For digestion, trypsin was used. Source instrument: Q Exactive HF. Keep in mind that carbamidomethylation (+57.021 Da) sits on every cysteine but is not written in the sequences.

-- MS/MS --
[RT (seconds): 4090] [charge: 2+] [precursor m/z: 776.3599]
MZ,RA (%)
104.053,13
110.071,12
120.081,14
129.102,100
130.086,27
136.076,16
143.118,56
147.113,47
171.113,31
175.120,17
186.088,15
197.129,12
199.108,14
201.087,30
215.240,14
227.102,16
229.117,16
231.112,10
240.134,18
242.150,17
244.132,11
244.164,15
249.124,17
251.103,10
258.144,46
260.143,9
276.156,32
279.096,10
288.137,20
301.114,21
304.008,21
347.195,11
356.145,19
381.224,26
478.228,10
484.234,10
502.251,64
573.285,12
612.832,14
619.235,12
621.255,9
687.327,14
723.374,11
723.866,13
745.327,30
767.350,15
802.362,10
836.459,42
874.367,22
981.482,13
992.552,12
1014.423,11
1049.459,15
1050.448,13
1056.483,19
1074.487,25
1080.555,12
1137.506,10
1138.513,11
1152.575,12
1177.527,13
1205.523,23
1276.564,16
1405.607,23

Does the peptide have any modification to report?
Yes. Present: cyclisation to pyroglutamate on the N-terminus.

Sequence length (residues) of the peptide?
Residue count: 13.

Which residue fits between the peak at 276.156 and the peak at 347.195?
The difference is 71.039, which corresponds to alanine (A), residue mass 71.037.

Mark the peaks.
147.11 -> y1 +K, 276.16 -> y2 +E, 347.20 -> y3 +A, 745.33 -> b6, 874.37 -> b7 +E, 1074.49 -> b9 +LS, 1205.52 -> b10 +M, 1276.56 -> b11 +A, 1405.61 -> b12 +E, 129.10 -> y1-H2O, 130.09 -> y1-NH3, 258.14 -> y2-H2O, 1056.48 -> b9-H2O, 1177.53 -> a10, 767.35 -> precursor-H2O 2+, 104.05 -> imm(M), 136.08 -> imm(Y)

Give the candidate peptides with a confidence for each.
1. (-17.03)-QRAQYDELSMAEK (prob. 98%)

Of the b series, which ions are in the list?
b6, b7, b9, b10, b11 and b12.

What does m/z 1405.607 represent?
m/z 1405.607, ion b12, the first 12 residues (QRAQYDELSMAE), charge 1+.